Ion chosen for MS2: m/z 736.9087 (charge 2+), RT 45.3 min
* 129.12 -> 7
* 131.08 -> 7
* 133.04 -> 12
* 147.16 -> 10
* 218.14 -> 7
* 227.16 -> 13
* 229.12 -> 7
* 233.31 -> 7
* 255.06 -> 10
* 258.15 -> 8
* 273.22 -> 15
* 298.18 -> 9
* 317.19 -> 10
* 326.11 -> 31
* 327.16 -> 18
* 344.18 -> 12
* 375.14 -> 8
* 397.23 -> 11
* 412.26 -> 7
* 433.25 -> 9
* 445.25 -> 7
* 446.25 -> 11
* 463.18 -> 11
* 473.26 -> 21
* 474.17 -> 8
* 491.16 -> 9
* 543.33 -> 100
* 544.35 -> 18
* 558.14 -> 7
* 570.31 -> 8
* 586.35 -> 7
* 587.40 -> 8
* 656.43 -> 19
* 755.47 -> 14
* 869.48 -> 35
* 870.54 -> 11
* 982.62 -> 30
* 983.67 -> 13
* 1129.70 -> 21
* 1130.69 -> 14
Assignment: GGGTAFINVIPEVAK
P(correct): 99%
Molecular formula: C67H109N17O20
Bond coverage: 11 of 14
Protein match: Chaperonin GroEL (groEL, B8I5W0)
Protein positions: 412-426
Observed mass: 1471.803 Da
Specificity: one end was not made by the enzyme
Annotation: y1 (147.16) | y2 (218.14) | y3 (317.19) | y4 (446.25) | y5 (543.33) | y6 (656.43) | y7 (755.47) | y8 (869.48) | y9 (982.62) | y10 (1129.70) | b4 (273.22) | b5 (344.18) | b6 (491.16) | y1-H2O (129.12) | b4-H2O (255.06) | b5-H2O (326.11) | b6-H2O (473.26) | b7-H2O (586.35) | b7-NH3 (587.40) | a6 (463.18) | b6-H2O 13C (474.17) | y5 13C (544.35) | y8 13C (870.54) | y9 13C (983.67) | y10 13C (1130.69)

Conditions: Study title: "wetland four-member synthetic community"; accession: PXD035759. Recorded for this sample: organism: Ruminiclostridium cellulolyticum + Desulfovibrio vulgaris + Methanospirillum hungatei + Methanosaeta concilii; strain: H10 + Hildenborough + JF-1 + GP6; material: cells (quad-culture cell pellet); medium: modified VM medium with 10 g/L cellulose. enzyme=trypsin. Setup: LTQ Orbitrap Elite, HCD. Fragment tolerance: 0.5 m/z.